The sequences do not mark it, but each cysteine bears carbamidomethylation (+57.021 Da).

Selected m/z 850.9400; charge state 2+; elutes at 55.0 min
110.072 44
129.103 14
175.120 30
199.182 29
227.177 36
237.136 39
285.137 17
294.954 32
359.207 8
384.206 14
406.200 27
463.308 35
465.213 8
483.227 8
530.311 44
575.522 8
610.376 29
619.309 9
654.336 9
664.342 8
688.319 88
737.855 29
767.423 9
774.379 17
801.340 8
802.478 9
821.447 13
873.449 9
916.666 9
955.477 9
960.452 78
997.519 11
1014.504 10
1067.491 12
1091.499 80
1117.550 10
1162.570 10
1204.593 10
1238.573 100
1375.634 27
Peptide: IIVHFMWEDVQQR
Probability: 99%
Could also be: nothing close
Calculated monoisotopic mass: 1699.8504 Da
Precursor mass error: +8.8 ppm
Bonds covered: 8 of 12
Organism: Homo sapiens
Marked peaks: immonium H 110.072 | y1 175.120 | a2 199.182 | b2 227.177 | int(VH) 237.136 | int(HF) 285.137 | int(VHF) 384.206 | b4 463.308 | y4 530.311 | b5 610.376 | y10^2 688.319 | y11^2 737.855 | y6 774.379 | y7 960.452 | y8 1091.499 | y9 1238.573 | y10 1375.634

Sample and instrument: Organism of origin: Homo sapiens. Protein digestion was performed with trypsin. Dissociation method: HCD.